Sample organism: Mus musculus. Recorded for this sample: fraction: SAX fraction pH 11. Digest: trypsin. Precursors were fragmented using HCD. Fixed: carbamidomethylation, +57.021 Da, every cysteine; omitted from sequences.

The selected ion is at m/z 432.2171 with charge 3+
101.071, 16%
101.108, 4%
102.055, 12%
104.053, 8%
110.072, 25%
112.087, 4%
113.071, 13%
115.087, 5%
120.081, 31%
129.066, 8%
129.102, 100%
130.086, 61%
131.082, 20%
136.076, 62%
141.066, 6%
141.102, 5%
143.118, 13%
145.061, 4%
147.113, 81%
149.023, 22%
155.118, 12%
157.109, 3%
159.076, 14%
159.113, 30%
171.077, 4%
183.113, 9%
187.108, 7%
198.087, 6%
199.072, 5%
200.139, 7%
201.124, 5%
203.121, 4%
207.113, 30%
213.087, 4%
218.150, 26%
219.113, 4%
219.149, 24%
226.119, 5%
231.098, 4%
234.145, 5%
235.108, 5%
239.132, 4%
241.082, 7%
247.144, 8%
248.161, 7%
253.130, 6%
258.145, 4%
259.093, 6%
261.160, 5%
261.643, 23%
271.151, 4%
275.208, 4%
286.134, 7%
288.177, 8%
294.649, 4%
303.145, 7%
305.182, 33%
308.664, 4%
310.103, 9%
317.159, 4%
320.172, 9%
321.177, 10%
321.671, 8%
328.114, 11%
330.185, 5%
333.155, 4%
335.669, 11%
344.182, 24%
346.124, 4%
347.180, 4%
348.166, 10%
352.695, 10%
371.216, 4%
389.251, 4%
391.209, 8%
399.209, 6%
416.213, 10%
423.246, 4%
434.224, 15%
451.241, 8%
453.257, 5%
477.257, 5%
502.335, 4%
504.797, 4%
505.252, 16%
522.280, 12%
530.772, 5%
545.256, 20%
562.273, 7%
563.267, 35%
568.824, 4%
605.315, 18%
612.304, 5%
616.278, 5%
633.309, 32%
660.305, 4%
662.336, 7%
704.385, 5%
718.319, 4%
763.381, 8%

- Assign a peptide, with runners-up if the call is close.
  AYRNQVEESAK
Match confidence: very strong
Close rivals: -

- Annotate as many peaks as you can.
  - 129.102: y1-H2O+
- 147.113: y1+
- 136.076: imm. Y
- 130.086: y1-NH3+
- 563.267: y5+
- 305.182: y3+
- 633.309: b5+
- 207.113: a2+
- 218.150: y2+
- 545.256: y5-H2O+
- 605.315: a5+
- 505.252: b4+
- 101.071: imm. Q
- 434.224: y4+
- 102.055: imm. E
- 328.114: internal EES-H2O
- 416.213: y4-H2O+
- 391.209: b3+
- 200.139: y2-H2O+
- 662.336: y6+
- 562.273: internal YRNQ
- 253.130: b4++
- 399.209: internal RNQ
- 235.108: b2+
- 201.124: y2-NH3+
- 612.304: y10++
- 477.257: a4+
- 530.772: y9++
- 616.278: b5-NH3+
- 317.159: b5++
- 112.087: imm. R-NH3
- 346.124: internal EES
- 101.108: imm. K

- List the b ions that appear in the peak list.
  b2, b3, b4 and b5.

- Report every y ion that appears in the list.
  y1, y2, y3, y4, y5, y6, y9 and y10.

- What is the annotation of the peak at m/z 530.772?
  m/z 530.772 is labelled y9++, which refers to the last 9 residues (RNQVEESAK), charge 2+.

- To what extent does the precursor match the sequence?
  The calculated value is m/z 432.2177, and the resulting error is -1.4 ppm.